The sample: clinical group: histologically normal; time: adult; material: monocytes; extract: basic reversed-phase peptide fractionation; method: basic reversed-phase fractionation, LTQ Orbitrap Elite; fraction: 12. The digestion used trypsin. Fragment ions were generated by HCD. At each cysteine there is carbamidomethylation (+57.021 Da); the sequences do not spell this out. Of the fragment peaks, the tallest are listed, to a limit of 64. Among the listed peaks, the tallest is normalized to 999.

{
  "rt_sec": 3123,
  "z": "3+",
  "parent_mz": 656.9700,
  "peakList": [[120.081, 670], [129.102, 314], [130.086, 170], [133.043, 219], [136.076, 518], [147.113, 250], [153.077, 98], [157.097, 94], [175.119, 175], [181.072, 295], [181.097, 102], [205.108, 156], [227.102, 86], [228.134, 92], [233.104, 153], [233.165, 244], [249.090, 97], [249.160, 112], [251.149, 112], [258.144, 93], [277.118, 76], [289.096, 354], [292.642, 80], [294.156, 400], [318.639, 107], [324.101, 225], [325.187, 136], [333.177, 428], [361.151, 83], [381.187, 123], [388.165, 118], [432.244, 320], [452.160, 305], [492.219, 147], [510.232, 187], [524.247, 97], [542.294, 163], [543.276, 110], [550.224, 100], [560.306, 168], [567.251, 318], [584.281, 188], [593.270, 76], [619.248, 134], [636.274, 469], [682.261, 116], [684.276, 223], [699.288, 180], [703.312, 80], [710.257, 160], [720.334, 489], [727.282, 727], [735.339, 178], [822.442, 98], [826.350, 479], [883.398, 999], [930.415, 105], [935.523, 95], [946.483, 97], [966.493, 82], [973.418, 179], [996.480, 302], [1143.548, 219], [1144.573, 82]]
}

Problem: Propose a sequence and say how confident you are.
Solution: [Carbamyl]-HISEGCVFIYCQVGEK (prob. 99%)

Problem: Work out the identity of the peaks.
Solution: 883.398 [y7] | 727.282 [b6] | 120.081 [Imm-F] | 136.076 [Imm-Y] | 720.334 [y6] | 826.350 [b7] | 333.177 [y3] | 294.156 [b2] | 289.096 [CQ internal] | 432.244 [y4] | 567.251 [b5] | 129.102 [y1-H2O] | 452.160 [YCQ internal] | 996.480 [y8] | 181.072 [b1] | 147.113 [y1] | 324.101 [YC internal] | 1143.548 [y9] | 133.043 [Imm-C(cam)] | 510.232 [b4] | 699.288 [a6] | 973.418 [b8] | 130.086 [y1-NH3] | 560.306 [y5] | 542.294 [y5-H2O] | 492.219 [b4-H2O] | 381.187 [b3] | 388.165 [CQV internal] | 543.276 [y5-NH3] | 153.077 [a1] | 157.097 [VG internal] | 258.144 [y2-H2O] | 228.134 [QV internal] | 703.312 [y6-NH3]

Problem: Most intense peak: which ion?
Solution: The annotation at m/z 883.398 is y7, which stands for the last 7 residues (YCQVGEK), charge 1+.